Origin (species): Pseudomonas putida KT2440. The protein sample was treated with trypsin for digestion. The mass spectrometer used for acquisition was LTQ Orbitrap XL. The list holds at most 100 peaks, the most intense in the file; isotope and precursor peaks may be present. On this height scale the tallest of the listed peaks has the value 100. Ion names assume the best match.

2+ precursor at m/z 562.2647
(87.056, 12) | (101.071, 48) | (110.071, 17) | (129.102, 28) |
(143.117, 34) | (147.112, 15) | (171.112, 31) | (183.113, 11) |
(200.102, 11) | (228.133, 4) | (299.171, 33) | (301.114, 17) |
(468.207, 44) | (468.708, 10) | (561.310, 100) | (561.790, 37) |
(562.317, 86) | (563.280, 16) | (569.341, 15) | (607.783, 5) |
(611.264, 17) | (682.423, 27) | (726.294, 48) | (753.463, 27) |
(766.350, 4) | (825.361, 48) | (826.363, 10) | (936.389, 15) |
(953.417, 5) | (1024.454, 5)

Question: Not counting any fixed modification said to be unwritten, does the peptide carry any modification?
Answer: No, there is none to report.

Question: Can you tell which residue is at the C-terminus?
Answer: Lysine (K).

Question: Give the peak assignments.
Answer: y1 +K = 147.11, y5 = 611.26, y6 +D = 726.29, y7 +V = 825.36, y8 +Q = 953.42, y9 +A = 1024.45, b2 +VA = 171.11, b3 +Q = 299.17, y1-H2O = 129.10, y8-NH3 = 936.39, y8-H2O²⁺ = 468.21, a2 = 143.12, int. AQ = 200.10, int. QV = 228.13, Q immonium = 101.07, y8-H2O²⁺ M+1 = 468.71, y7 M+1 = 826.36

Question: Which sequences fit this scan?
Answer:
#1 VAQVDGDYEK | 99%
Probably co-isolated: ADNAAIIAHTK, 2+, precursor 562.80. Ions: b3 = 301.11, y5 = 569.34, y6 = 682.42, y7 = 753.46